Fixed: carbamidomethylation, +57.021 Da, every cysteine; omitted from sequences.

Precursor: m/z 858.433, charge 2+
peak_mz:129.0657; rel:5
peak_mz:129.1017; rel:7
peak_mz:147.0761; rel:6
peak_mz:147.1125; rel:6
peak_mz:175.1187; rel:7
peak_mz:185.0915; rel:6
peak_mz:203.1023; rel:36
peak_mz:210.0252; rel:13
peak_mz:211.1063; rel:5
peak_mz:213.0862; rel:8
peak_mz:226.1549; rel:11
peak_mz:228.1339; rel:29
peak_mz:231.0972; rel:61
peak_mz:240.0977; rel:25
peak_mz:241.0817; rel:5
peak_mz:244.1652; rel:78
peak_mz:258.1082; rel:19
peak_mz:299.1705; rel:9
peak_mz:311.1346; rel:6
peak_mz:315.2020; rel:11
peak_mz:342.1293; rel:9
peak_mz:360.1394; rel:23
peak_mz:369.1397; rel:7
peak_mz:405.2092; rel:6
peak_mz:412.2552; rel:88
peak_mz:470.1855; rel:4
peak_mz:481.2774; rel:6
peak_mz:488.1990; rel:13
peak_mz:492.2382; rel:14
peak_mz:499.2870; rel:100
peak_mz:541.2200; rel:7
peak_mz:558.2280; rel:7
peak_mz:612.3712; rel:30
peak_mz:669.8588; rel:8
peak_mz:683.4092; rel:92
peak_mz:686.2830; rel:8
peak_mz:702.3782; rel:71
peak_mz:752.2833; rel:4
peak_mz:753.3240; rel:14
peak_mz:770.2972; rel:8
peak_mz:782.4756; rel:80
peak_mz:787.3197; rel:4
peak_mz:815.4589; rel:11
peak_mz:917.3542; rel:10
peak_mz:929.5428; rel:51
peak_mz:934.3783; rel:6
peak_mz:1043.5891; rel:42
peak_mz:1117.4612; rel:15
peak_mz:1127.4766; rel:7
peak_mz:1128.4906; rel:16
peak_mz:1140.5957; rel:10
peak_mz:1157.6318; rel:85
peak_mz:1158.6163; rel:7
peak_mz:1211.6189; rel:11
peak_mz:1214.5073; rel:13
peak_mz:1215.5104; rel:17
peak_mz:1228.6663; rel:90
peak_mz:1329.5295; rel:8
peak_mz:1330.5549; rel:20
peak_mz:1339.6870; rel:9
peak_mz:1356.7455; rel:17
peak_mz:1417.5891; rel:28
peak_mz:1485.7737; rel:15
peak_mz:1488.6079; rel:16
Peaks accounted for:
* 147.1125 = y1
* 244.1652 = y2
* 315.2020 = y3
* 412.2552 = y4
* 499.2870 = y5
* 612.3712 = y6
* 683.4092 = y7
* 782.4756 = y8
* 929.5428 = y9
* 1043.5891 = y10
* 1157.6318 = y11
* 1228.6663 = y12
* 1485.7737 = y14
* 231.0972 = b2
* 360.1394 = b3
* 488.1990 = b4
* 787.3197 = b7
* 129.1017 = y1-H2O
* 226.1549 = y2-H2O
* 481.2774 = y5-H2O
* 1140.5957 = y11-NH3
* 1339.6870 = y13-NH3
* 669.8588 = y13-H2O^2+
* 213.0862 = b2-H2O
* 342.1293 = b3-H2O
* 470.1855 = b4-H2O
* 541.2200 = b5-H2O
* 770.2972 = b7-NH3
* 917.3542 = b8-NH3
* 203.1023 = a2
* 185.0915 = SP internal
* 240.0977 = EQ-H2O internal
* 258.1082 = EQ internal
Call: TEEQANNFVALSPAPK (0.99)
Modified residues: none
Chemical formula: C75H118N20O26
Intensity explained: 72%
Cleavages seen: 14 of 15
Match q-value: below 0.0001
Protein match: La domain-containing protein (SMACR_00921, A0A8S8ZVZ3)
Location: 231-246
Species: Sordaria macrospora
Precursor neutral mass: 1714.851 Da

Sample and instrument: Sample source (organism): Sordaria macrospora. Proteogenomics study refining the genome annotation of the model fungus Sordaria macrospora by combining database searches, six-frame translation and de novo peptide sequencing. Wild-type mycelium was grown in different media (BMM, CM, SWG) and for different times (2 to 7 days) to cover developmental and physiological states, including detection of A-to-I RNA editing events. Sample details: strain: R19027 (wild type); genotype: wild type; genome: PRJNA391581; material: mycelium; time: 7 days; medium: BMM liquid medium; method: trypsin digestion, pH 8. Digestion enzyme: trypsin.